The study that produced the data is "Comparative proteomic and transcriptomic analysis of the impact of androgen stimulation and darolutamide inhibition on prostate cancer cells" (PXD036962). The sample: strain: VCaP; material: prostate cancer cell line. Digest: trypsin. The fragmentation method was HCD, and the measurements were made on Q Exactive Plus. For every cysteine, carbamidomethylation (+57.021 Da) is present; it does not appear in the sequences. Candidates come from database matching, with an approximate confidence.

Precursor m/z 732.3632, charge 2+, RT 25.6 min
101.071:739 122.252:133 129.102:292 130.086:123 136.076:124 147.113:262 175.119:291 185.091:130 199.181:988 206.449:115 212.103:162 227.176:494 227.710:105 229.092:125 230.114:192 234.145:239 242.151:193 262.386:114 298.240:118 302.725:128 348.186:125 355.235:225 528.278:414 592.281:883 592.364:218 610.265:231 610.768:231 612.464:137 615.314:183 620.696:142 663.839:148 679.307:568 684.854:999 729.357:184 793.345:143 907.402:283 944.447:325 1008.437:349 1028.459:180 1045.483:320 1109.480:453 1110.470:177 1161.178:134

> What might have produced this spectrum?
LLQTTNNSPM(+15.99)NSK (very strong, 98%)

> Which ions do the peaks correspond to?
101.071 -> Imm-Q, 129.102 -> y1-H2O, 130.086 -> y1-NH3, 147.113 -> y1, 185.091 -> int. SP, 199.181 -> a2, 212.103 -> int. QT-H2O, 227.176 -> b2, 229.092 -> int. NN, 230.114 -> int. QT, 234.145 -> y2, 242.151 -> int. LQ, 348.186 -> y3, 355.235 -> b3, 528.278 -> y5-CH4SO, 592.281 -> y5, 610.265 -> y11-H2O++, 610.768 -> y11-NH3++, 679.307 -> y6, 729.357 -> y7-CH4SO, 793.345 -> y7, 907.402 -> y8, 944.447 -> y9-CH4SO, 1008.437 -> y9, 1109.480 -> y10

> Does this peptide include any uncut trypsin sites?
Zero missed sites.

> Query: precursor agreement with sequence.
Calc. m/z 732.3616, error +2.2 ppm.

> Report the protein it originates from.
GTP-binding protein 1 (GTPBP1, O00178), residues 573 to 585.